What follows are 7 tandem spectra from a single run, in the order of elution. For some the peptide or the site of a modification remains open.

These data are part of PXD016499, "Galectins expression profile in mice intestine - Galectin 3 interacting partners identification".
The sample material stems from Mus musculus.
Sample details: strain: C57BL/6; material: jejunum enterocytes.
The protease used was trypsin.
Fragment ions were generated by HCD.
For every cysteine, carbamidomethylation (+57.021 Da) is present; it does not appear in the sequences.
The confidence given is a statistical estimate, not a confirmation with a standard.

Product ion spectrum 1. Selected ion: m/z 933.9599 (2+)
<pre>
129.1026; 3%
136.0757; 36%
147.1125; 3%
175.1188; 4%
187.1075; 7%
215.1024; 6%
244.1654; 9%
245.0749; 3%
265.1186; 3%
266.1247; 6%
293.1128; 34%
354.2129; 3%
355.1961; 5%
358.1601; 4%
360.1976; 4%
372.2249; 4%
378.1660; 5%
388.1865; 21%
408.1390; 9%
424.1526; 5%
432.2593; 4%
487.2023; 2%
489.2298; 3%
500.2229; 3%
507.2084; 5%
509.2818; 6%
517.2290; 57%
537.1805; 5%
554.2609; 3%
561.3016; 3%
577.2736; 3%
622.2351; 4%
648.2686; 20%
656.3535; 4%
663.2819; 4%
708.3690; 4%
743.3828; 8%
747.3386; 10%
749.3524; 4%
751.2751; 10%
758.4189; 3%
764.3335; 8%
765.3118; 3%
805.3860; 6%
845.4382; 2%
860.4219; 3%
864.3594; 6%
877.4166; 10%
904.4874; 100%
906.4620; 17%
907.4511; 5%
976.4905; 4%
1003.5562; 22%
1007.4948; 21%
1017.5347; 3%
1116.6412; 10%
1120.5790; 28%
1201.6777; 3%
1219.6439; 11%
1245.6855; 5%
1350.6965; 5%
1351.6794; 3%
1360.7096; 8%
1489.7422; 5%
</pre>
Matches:
- Q[Ammonia-loss]LYEMVLTYSFHQPK, favoured, 65%
- LQ[Ammonia-loss]YEMVLTYSFHQPK, outside chance, 5%
Labelled peaks (best match):
<pre>
129.1026; 3% "y1-18"
136.0757; 36% "imm(Y)"
147.1125; 3% "y1"
175.1188; 4% "?"
187.1075; 7% "?"
215.1024; 6% "?"
244.1654; 9% "y2"
245.0749; 3% "?"
265.1186; 3% "internal TY"
266.1247; 6% "internal HQ"
293.1128; 34% "internal YE"
354.2129; 3% "y3-18"
355.1961; 5% "y3-17"
358.1601; 4% "?"
360.1976; 4% "?"
372.2249; 4% "y3"
378.1660; 5% "?"
388.1865; 21% "b3"
408.1390; 9% "?"
424.1526; 5% "internal YEM"
432.2593; 4% "?"
487.2023; 2% "?"
489.2298; 3% "?"
500.2229; 3% "internal SFHQ"
507.2084; 5% "?"
509.2818; 6% "y4"
517.2290; 57% "b4"
537.1805; 5% "?"
554.2609; 3% "?"
561.3016; 3% "?"
577.2736; 3% "?"
622.2351; 4% "?"
648.2686; 20% "b5"
656.3535; 4% "y5"
663.2819; 4% "?"
708.3690; 4% "?"
743.3828; 8% "y6"
747.3386; 10% "b6"
749.3524; 4% "?"
751.2751; 10% "?"
758.4189; 3% "?"
764.3335; 8% "?"
765.3118; 3% "?"
805.3860; 6% "?"
845.4382; 2% "?"
860.4219; 3% "b7"
864.3594; 6% "?"
877.4166; 10% "?"
904.4874; 100% "?"
906.4620; 17% "?"
907.4511; 5% "?"
976.4905; 4% "?"
1003.5562; 22% "?"
1007.4948; 21% "y8"
1017.5347; 3% "?"
1116.6412; 10% "?"
1120.5790; 28% "y9"
1201.6777; 3% "?"
1219.6439; 11% "y10"
1245.6855; 5% "?"
1350.6965; 5% "y11"
1351.6794; 3% "?"
1360.7096; 8% "?"
1489.7422; 5% "?"
</pre>

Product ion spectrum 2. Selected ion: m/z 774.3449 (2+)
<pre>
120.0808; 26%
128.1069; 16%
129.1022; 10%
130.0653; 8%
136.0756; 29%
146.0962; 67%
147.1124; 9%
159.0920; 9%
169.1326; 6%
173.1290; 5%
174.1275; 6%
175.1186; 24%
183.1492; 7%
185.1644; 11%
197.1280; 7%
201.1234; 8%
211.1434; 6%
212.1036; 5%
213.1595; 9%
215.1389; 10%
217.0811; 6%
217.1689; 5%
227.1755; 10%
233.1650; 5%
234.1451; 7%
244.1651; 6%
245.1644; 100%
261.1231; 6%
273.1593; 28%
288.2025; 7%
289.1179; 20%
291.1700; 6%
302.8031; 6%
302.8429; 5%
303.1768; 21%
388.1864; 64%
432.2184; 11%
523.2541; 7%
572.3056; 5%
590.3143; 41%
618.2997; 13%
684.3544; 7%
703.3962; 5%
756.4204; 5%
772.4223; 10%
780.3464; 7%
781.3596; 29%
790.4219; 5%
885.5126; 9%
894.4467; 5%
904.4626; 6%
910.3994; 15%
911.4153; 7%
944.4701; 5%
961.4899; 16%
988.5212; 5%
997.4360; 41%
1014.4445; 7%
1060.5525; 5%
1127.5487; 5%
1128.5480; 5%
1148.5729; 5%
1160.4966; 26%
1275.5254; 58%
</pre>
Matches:
- [Delta:H(2)C(2)]-VFDYSEYWEGAR, favoured, 80%
Labelled peaks:
<pre>
120.0808; 26% "imm(F)"
128.1069; 16% "?"
129.1022; 10% "?"
130.0653; 8% "?"
136.0756; 29% "imm(Y)"
146.0962; 67% "?"
147.1124; 9% "?"
159.0920; 9% "imm(W)"
169.1326; 6% "?"
173.1290; 5% "?"
174.1275; 6% "?"
175.1186; 24% "y1"
183.1492; 7% "?"
185.1644; 11% "?"
197.1280; 7% "?"
201.1234; 8% "?"
211.1434; 6% "?"
212.1036; 5% "?"
213.1595; 9% "?"
215.1389; 10% "?"
217.0811; 6% "internal SE"
217.1689; 5% "?"
227.1755; 10% "?"
233.1650; 5% "?"
234.1451; 7% "?"
244.1651; 6% "?"
245.1644; 100% "a2"
261.1231; 6% "?"
273.1593; 28% "b2"
288.2025; 7% "?"
289.1179; 20% "?"
291.1700; 6% "?"
302.8031; 6% "?"
302.8429; 5% "?"
303.1768; 21% "y3"
388.1864; 64% "b3"
432.2184; 11% "y4"
523.2541; 7% "?"
572.3056; 5% "?"
590.3143; 41% "?"
618.2997; 13% "y5"
684.3544; 7% "?"
703.3962; 5% "?"
756.4204; 5% "?"
772.4223; 10% "?"
780.3464; 7% "?"
781.3596; 29% "y6"
790.4219; 5% "?"
885.5126; 9% "?"
894.4467; 5% "?"
904.4626; 6% "?"
910.3994; 15% "y7"
911.4153; 7% "?"
944.4701; 5% "?"
961.4899; 16% "?"
988.5212; 5% "?"
997.4360; 41% "y8"
1014.4445; 7% "?"
1060.5525; 5% "?"
1127.5487; 5% "?"
1128.5480; 5% "?"
1148.5729; 5% "?"
1160.4966; 26% "y9"
1275.5254; 58% "y10"
</pre>

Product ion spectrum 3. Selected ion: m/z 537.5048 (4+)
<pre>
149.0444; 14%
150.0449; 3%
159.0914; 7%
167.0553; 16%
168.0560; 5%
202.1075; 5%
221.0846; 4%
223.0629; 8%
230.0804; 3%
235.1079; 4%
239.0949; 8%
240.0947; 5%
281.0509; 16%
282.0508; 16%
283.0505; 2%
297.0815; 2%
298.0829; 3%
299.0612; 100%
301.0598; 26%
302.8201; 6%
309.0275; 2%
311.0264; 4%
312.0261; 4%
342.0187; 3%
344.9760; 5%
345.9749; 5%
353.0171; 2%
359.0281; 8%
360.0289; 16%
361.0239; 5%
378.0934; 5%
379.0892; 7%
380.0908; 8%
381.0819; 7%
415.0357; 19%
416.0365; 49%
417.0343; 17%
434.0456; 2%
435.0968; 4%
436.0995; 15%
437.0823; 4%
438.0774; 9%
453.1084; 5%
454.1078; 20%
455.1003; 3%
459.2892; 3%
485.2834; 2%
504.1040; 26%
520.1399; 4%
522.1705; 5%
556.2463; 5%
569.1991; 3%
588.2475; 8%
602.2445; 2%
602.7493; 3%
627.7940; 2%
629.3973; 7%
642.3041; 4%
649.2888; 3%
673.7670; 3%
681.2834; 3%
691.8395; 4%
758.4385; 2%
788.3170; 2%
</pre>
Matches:
- YM[Oxidation]NSGPVVAMVWEGLNVVK + a calcium ion in place of two protons (+37.947 Da) (site open), outside chance, 35%
Labelled peaks:
<pre>
149.0444; 14% "?"
150.0449; 3% "?"
159.0914; 7% "imm(W)"
167.0553; 16% "?"
168.0560; 5% "?"
202.1075; 5% "?"
221.0846; 4% "?"
223.0629; 8% "?"
230.0804; 3% "?"
235.1079; 4% "?"
239.0949; 8% "?"
240.0947; 5% "?"
281.0509; 16% "?"
282.0508; 16% "?"
283.0505; 2% "?"
297.0815; 2% "?"
298.0829; 3% "?"
299.0612; 100% "?"
301.0598; 26% "?"
302.8201; 6% "?"
309.0275; 2% "?"
311.0264; 4% "?"
312.0261; 4% "?"
342.0187; 3% "?"
344.9760; 5% "?"
345.9749; 5% "?"
353.0171; 2% "?"
359.0281; 8% "?"
360.0289; 16% "?"
361.0239; 5% "?"
378.0934; 5% "?"
379.0892; 7% "?"
380.0908; 8% "?"
381.0819; 7% "?"
415.0357; 19% "?"
416.0365; 49% "?"
417.0343; 17% "?"
434.0456; 2% "?"
435.0968; 4% "?"
436.0995; 15% "?"
437.0823; 4% "?"
438.0774; 9% "?"
453.1084; 5% "?"
454.1078; 20% "?"
455.1003; 3% "?"
459.2892; 3% "y4"
485.2834; 2% "?"
504.1040; 26% "?"
520.1399; 4% "?"
522.1705; 5% "?"
556.2463; 5% "?"
569.1991; 3% "b5"
588.2475; 8% "?"
602.2445; 2% "?"
602.7493; 3% "?"
627.7940; 2% "?"
629.3973; 7% "y6"
642.3041; 4% "y11^2+"
649.2888; 3% "?"
673.7670; 3% "?"
681.2834; 3% "?"
691.8395; 4% "y12^2+"
758.4385; 2% "?"
788.3170; 2% "?"
</pre>

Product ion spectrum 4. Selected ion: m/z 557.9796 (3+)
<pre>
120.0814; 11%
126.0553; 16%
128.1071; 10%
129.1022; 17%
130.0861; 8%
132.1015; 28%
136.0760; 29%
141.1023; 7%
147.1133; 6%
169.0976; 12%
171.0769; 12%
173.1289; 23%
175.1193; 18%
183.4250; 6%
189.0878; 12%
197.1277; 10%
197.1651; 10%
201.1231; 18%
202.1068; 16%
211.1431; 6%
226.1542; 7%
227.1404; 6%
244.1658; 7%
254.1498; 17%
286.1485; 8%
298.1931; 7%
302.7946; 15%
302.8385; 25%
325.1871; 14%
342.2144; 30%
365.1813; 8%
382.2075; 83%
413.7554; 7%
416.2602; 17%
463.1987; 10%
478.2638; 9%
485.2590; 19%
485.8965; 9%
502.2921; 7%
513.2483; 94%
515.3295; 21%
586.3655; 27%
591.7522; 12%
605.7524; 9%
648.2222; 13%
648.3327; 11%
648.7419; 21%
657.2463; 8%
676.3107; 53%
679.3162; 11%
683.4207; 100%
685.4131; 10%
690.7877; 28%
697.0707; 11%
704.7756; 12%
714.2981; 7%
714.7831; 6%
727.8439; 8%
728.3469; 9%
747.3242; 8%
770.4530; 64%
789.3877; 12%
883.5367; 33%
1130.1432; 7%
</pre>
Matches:
- [Delta:H(2)C(2)]-INAGMYILSPAVLQR, probable, 90%
Labelled peaks:
<pre>
120.0814; 11% "?"
126.0553; 16% "?"
128.1071; 10% "?"
129.1022; 17% "?"
130.0861; 8% "?"
132.1015; 28% "?"
136.0760; 29% "imm(Y)"
141.1023; 7% "internal PA-28"
147.1133; 6% "?"
169.0976; 12% "internal PA"
171.0769; 12% "?"
173.1289; 23% "internal LS-28"
175.1193; 18% "y1"
183.4250; 6% "?"
189.0878; 12% "?"
197.1277; 10% "?"
197.1651; 10% "?"
201.1231; 18% "internal LS"
202.1068; 16% "?"
211.1431; 6% "?"
226.1542; 7% "a2"
227.1404; 6% "?"
244.1658; 7% "?"
254.1498; 17% "b2"
286.1485; 8% "y2-17"
298.1931; 7% "?"
302.7946; 15% "?"
302.8385; 25% "?"
325.1871; 14% "b3"
342.2144; 30% "y6^2+"
365.1813; 8% "b4-17"
382.2075; 83% "b4"
413.7554; 7% "?"
416.2602; 17% "y3"
463.1987; 10% "?"
478.2638; 9% "?"
485.2590; 19% "?"
485.8965; 9% "?"
502.2921; 7% "?"
513.2483; 94% "b5"
515.3295; 21% "y4"
586.3655; 27% "y5"
591.7522; 12% "?"
605.7524; 9% "?"
648.2222; 13% "?"
648.3327; 11% "?"
648.7419; 21% "?"
657.2463; 8% "?"
676.3107; 53% "b6"
679.3162; 11% "?"
683.4207; 100% "y6"
685.4131; 10% "?"
690.7877; 28% "?"
697.0707; 11% "?"
704.7756; 12% "?"
714.2981; 7% "?"
714.7831; 6% "?"
727.8439; 8% "?"
728.3469; 9% "?"
747.3242; 8% "?"
770.4530; 64% "y7"
789.3877; 12% "b7"
883.5367; 33% "y8"
1130.1432; 7% "?"
</pre>

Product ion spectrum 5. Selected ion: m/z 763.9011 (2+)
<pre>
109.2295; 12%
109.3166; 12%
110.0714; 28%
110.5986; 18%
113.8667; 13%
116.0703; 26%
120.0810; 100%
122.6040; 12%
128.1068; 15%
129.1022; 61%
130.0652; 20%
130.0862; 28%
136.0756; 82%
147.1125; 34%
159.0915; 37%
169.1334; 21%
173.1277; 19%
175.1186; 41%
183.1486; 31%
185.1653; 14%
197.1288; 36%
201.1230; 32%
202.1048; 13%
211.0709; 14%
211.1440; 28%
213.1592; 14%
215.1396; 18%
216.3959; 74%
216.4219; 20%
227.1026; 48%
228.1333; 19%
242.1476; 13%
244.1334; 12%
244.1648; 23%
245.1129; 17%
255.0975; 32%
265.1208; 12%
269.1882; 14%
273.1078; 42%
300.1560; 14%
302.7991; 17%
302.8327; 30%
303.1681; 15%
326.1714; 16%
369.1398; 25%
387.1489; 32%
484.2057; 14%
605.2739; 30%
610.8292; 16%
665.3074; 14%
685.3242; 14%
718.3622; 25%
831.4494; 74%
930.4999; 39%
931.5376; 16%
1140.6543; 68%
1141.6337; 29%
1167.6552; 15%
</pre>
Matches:
- [Acetyl]-TENPLVLIDEVDK, probable, 85%
Labelled peaks:
<pre>
109.2295; 12% "?"
109.3166; 12% "?"
110.0714; 28% "?"
110.5986; 18% "?"
113.8667; 13% "?"
116.0703; 26% "a1"
120.0810; 100% "?"
122.6040; 12% "?"
128.1068; 15% "?"
129.1022; 61% "y1-18"
130.0652; 20% "?"
130.0862; 28% "y1-17"
136.0756; 82% "?"
147.1125; 34% "y1"
159.0915; 37% "?"
169.1334; 21% "?"
173.1277; 19% "?"
175.1186; 41% "?"
183.1486; 31% "?"
185.1653; 14% "?"
197.1288; 36% "?"
201.1230; 32% "?"
202.1048; 13% "?"
211.0709; 14% "?"
211.1440; 28% "?"
213.1592; 14% "?"
215.1396; 18% "?"
216.3959; 74% "?"
216.4219; 20% "?"
227.1026; 48% "?"
228.1333; 19% "?"
242.1476; 13% "?"
244.1334; 12% "y2-18"
244.1648; 23% "?"
245.1129; 17% "a2"
255.0975; 32% "b2-18"
265.1208; 12% "?"
269.1882; 14% "?"
273.1078; 42% "b2"
300.1560; 14% "?"
302.7991; 17% "?"
302.8327; 30% "?"
303.1681; 15% "?"
326.1714; 16% "?"
369.1398; 25% "b3-18"
387.1489; 32% "b3"
484.2057; 14% "b4"
605.2739; 30% "y5"
610.8292; 16% "?"
665.3074; 14% "?"
685.3242; 14% "?"
718.3622; 25% "y6"
831.4494; 74% "y7"
930.4999; 39% "y8"
931.5376; 16% "?"
1140.6543; 68% "y10"
1141.6337; 29% "?"
1167.6552; 15% "?"
</pre>

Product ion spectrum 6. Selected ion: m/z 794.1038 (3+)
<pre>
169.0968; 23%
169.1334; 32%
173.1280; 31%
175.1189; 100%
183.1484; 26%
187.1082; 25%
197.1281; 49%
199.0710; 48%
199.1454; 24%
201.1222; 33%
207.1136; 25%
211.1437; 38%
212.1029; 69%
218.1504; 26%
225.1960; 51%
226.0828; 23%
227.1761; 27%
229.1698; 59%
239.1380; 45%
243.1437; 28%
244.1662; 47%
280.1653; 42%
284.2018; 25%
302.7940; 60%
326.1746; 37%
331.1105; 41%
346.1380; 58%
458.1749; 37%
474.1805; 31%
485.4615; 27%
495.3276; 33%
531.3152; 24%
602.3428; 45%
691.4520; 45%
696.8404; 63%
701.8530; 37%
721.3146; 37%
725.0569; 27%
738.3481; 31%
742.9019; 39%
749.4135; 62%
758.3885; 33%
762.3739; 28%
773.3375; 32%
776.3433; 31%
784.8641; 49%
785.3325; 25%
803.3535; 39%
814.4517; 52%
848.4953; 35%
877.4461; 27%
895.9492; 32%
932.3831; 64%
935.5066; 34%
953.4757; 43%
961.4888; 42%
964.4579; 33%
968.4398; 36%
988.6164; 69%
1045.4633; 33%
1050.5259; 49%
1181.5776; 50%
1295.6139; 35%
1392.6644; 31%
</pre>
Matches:
- [Delta:H(2)C(2)]-ILNKPVPSLPNMDSVFAEAIAK, uncertain, 40%
Labelled peaks:
<pre>
169.0968; 23% "?"
169.1334; 32% "?"
173.1280; 31% "?"
175.1189; 100% "?"
183.1484; 26% "?"
187.1082; 25% "?"
197.1281; 49% "?"
199.0710; 48% "?"
199.1454; 24% "?"
201.1222; 33% "y2-17"
207.1136; 25% "?"
211.1437; 38% "?"
212.1029; 69% "?"
218.1504; 26% "y2"
225.1960; 51% "a2"
226.0828; 23% "?"
227.1761; 27% "?"
229.1698; 59% "?"
239.1380; 45% "?"
243.1437; 28% "?"
244.1662; 47% "?"
280.1653; 42% "?"
284.2018; 25% "?"
302.7940; 60% "?"
326.1746; 37% "?"
331.1105; 41% "?"
346.1380; 58% "?"
458.1749; 37% "?"
474.1805; 31% "?"
485.4615; 27% "?"
495.3276; 33% "b4"
531.3152; 24% "y5"
602.3428; 45% "y6"
691.4520; 45% "b6"
696.8404; 63% "y13^2+"
701.8530; 37% "?"
721.3146; 37% "?"
725.0569; 27% "?"
738.3481; 31% "?"
742.9019; 39% "?"
749.4135; 62% "y7"
758.3885; 33% "b14-17^2+"
762.3739; 28% "?"
773.3375; 32% "?"
776.3433; 31% "?"
784.8641; 49% "?"
785.3325; 25% "?"
803.3535; 39% "?"
814.4517; 52% "?"
848.4953; 35% "y8"
877.4461; 27% "?"
895.9492; 32% "?"
932.3831; 64% "?"
935.5066; 34% "y9"
953.4757; 43% "?"
961.4888; 42% "?"
964.4579; 33% "?"
968.4398; 36% "?"
988.6164; 69% "b9"
1045.4633; 33% "?"
1050.5259; 49% "y10"
1181.5776; 50% "y11"
1295.6139; 35% "y12"
1392.6644; 31% "y13"
</pre>

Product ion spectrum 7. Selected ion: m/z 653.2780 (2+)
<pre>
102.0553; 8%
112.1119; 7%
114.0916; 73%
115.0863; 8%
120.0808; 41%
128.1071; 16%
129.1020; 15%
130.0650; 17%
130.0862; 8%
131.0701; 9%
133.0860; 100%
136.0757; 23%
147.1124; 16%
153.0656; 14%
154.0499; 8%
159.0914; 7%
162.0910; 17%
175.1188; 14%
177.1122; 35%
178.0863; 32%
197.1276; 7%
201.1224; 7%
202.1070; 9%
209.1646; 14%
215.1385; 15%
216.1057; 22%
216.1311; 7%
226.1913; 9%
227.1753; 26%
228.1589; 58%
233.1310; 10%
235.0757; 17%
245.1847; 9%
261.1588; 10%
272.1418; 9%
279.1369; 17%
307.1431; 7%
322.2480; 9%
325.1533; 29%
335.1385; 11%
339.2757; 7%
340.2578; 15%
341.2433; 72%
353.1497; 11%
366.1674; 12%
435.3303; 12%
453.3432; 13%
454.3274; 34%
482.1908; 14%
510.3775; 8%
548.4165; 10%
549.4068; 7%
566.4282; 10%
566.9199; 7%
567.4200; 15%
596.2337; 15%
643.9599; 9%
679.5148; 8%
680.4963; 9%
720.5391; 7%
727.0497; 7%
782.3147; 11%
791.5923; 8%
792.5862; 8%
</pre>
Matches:
- [Acetyl]-YFENWSASM[Oxidation]I, favoured, 70%
Labelled peaks:
<pre>
102.0553; 8% "imm(E)"
112.1119; 7% "?"
114.0916; 73% "y1-18"
115.0863; 8% "?"
120.0808; 41% "imm(F)"
128.1071; 16% "?"
129.1020; 15% "?"
130.0650; 17% "?"
130.0862; 8% "?"
131.0701; 9% "?"
133.0860; 100% "?"
136.0757; 23% "imm(Y)"
147.1124; 16% "?"
153.0656; 14% "?"
154.0499; 8% "?"
159.0914; 7% "imm(W)"
162.0910; 17% "?"
175.1188; 14% "?"
177.1122; 35% "?"
178.0863; 32% "a1"
197.1276; 7% "?"
201.1224; 7% "?"
202.1070; 9% "?"
209.1646; 14% "?"
215.1385; 15% "y2-64"
216.1057; 22% "?"
216.1311; 7% "?"
226.1913; 9% "?"
227.1753; 26% "?"
228.1589; 58% "?"
233.1310; 10% "?"
235.0757; 17% "?"
245.1847; 9% "?"
261.1588; 10% "?"
272.1418; 9% "?"
279.1369; 17% "y2"
307.1431; 7% "?"
322.2480; 9% "?"
325.1533; 29% "a2"
335.1385; 11% "b2-18"
339.2757; 7% "?"
340.2578; 15% "?"
341.2433; 72% "?"
353.1497; 11% "b2"
366.1674; 12% "y3"
435.3303; 12% "?"
453.3432; 13% "?"
454.3274; 34% "?"
482.1908; 14% "b3"
510.3775; 8% "?"
548.4165; 10% "?"
549.4068; 7% "?"
566.4282; 10% "?"
566.9199; 7% "?"
567.4200; 15% "?"
596.2337; 15% "b4"
643.9599; 9% "?"
679.5148; 8% "?"
680.4963; 9% "?"
720.5391; 7% "?"
727.0497; 7% "?"
782.3147; 11% "b5"
791.5923; 8% "?"
792.5862; 8% "?"
</pre>